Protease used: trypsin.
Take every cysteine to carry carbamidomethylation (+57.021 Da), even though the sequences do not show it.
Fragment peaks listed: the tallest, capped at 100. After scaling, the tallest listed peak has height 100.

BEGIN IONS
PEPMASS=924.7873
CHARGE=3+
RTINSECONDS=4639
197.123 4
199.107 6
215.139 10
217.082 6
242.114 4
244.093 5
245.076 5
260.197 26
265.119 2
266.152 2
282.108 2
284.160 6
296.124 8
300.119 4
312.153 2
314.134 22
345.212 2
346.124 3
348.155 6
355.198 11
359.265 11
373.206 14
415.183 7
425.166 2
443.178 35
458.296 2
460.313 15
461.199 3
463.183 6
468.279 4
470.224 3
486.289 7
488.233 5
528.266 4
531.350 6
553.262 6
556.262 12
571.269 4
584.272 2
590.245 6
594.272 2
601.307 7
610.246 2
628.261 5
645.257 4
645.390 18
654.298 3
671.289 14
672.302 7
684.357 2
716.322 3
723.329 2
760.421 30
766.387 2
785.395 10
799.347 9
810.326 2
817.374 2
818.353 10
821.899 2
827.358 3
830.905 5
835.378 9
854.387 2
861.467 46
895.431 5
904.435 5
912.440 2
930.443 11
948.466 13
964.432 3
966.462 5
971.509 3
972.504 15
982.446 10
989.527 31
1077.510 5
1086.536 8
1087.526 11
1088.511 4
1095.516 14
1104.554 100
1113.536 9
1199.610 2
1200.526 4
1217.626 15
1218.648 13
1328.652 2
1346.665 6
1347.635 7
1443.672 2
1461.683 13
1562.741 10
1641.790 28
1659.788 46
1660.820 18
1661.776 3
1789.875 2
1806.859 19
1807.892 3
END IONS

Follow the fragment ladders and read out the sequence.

For the precursor at m/z 924.7873 in charge state 3+, the neutral mass is 2771.340 Da.

y ladder from the C-terminus, baseline water + proton = 19.018:
y2 260.197: +241.179 = a gap, perhaps K + L/I
y3 359.265: +99.068 = V
y4 460.313: +101.048 = T
y5 531.350: +71.037 = A
y6 645.390: +114.040 = N
y7 760.421: +115.031 = D
y8 861.467: +101.046 = T
y9 989.527: +128.060 = Q
y10 1104.554: +115.027 = D
y11 1217.626: +113.072 = L/I
y12 1346.665: +129.039 = E
y13 1461.683: +115.018 = D
y14 1562.741: +101.058 = T
y15 1659.788: +97.047 = P
y16 1806.859: +147.071 = F
Step from the final y ion to the whole peptide (MH+): 965.49 = a stretch that the mass alone does not identify

b series, N-terminal residue first, counted from a proton (1.007):
b2 215.139: +214.132 = a gap, perhaps L/I + T
b4 373.206: +158.067 = a gap, perhaps A + S, or G + T
b5 486.289: +113.083 = L/I
b(n) 966.462: +480.173 = a stretch that the mass alone does not identify
b(n) 1113.536: +147.074 = F

What the steps support is [214.132][158.067]L[480.173]FPTDELDQTDNATV[241.179]; they leave the rest open. Read L as L or I.

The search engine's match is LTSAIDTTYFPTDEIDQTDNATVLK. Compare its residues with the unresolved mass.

LT weighs 214.132, for the gap of 214.132.
SA weighs 158.069, for the gap of 158.067.
DTTY weighs 480.186, for the gap of 480.173.
LK weighs 241.179, for the gap of 241.179.
Total: 2771.339 Da calculated, 2771.340 Da from the precursor.

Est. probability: 0.99
Labelled peaks: 199.107 [int PT], 215.139 [b(2)], 217.082 [int DT], 244.093 [int DQ], 245.076 [int DE], 260.197 [y(2)], 265.119 [int TY], 284.160 [b(3)-H2O], 296.124 [int PTD-H2O], 314.134 [int PTD], 345.212 [a(4)], 346.124 [int TDE], 355.198 [b(4)-H2O], 359.265 [y(3)], 373.206 [b(4)], 443.178 [int PTDE], 458.296 [a(5)], 460.313 [y(4)], 461.199 [int FPTD], 468.279 [b(5)-H2O], 486.289 [b(5)], 531.350 [y(5)], 556.262 [int PTDEI], 645.390 [y(6)], 671.289 [int PTDEID], 684.357 [b(7)-H2O], 760.421 [y(7)], 785.395 [b(8)-H2O], 821.899 [y(15)-NH3(2+)], 861.467 [y(8)], 895.431 [y(16)-NH3(2+)], 948.466 [b(9)-H2O], 966.462 [b(9)], 971.509 [y(9)-H2O], 972.504 [y(9)-NH3], 989.527 [y(9)], 1077.510 [y(19)-H2O(2+)], 1086.536 [y(19)(2+)], 1087.526 [y(10)-NH3], 1095.516 [b(10)-H2O], 1104.554 [y(10)], 1113.536 [b(10)], 1199.610 [y(11)-H2O], 1217.626 [y(11)], 1328.652 [y(12)-H2O], 1346.665 [y(12)], 1443.672 [y(13)-H2O], 1461.683 [y(13)], 1562.741 [y(14)], 1641.790 [y(15)-H2O], 1659.788 [y(15)], 1789.875 [y(16)-NH3], 1806.859 [y(16)]